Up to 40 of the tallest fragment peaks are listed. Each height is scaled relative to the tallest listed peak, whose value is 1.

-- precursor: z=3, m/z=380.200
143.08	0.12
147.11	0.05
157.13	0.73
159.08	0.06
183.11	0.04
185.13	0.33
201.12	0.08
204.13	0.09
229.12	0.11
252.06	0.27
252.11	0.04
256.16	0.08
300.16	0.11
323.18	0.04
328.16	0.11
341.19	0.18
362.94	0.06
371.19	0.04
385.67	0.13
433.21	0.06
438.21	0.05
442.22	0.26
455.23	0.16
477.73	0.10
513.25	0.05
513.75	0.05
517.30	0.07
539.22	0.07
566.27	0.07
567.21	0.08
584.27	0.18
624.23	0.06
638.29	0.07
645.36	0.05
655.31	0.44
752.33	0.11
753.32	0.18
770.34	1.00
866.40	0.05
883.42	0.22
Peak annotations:
143.08,int AA
147.11,y1+
157.13,a2+
185.13,b2+
201.12,int LD-CO
204.13,y2+
229.12,int LD
252.11,int NH
256.16,b3+
300.16,int ALD
323.18,y3-H2O+
328.16,y6++
341.19,y3+
371.19,int AALD
385.67,y7++
433.21,y8-H2O++
438.21,y4-NH3+
442.22,y8++
455.23,y4+
477.73,y9++
513.25,y10++
513.75,y10++ isotope
566.27,y5-H2O+
584.27,y5+
638.29,y6-NH3+
655.31,y6+
752.33,y7-H2O+
753.32,y7-NH3+
770.34,y7+
866.40,y8-NH3+
883.42,y8+
Top candidate: IAALDAENHGK
Assignment confidence: 99%
Not ruled out: none in contention
PTMs: none | Molecular formula: C48H79N15O17 | Matched intensity: 88% | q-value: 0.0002 | Source protein: Eukaryotic translation initiation factor 2-alpha kinase 3 (Eif2ak3, Q9Z1Z1) | Location: 110-120 | Taxon: Rattus norvegicus

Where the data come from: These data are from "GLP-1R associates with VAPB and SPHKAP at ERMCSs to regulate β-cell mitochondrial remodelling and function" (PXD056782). The sample was obtained from Rattus norvegicus. The protease here was trypsin. Spectra were recorded on Q Exactive using HCD fragmentation.